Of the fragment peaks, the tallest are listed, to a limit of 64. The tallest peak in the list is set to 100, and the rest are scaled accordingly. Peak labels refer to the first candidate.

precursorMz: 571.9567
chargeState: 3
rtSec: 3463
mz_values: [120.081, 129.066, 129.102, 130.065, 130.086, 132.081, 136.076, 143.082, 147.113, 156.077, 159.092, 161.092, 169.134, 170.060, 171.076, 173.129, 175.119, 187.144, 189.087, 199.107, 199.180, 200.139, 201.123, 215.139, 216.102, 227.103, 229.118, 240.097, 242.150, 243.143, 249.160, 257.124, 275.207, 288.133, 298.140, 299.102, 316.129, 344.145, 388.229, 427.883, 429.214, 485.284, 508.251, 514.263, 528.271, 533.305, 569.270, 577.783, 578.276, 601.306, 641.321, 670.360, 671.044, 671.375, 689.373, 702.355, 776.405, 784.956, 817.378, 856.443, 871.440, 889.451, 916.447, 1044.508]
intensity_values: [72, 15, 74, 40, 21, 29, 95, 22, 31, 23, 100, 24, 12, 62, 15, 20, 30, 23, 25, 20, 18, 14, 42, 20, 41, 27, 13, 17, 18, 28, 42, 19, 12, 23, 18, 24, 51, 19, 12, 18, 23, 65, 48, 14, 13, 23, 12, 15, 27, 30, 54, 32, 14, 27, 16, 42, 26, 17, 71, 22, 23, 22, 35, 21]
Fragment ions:
156.077 y1
257.124 y2
129.066 y2 2+
601.306 y5
702.355 y6
817.378 y7
916.447 y8
1044.508 y9
316.129 b2
429.214 b3
670.360 b5
577.783 y10-H2O 2+
578.276 y10-NH3 2+
288.133 a2
159.092 imm. W
Top hit: WELLQQVDTSTRTH (high)
Modifications: none; Monoisotopic mass: 1712.8482 Da; Mass error: +0.0 ppm; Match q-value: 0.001; Protein's organism: Homo sapiens

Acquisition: Species sampled: Homo sapiens. The sample: strain: HEK293; material: cell lysate; extract: GFP-Trap affinity pull-down. The digestion used trypsin. The instrument in this experiment was Q Exactive HF-X; ions were fragmented by HCD.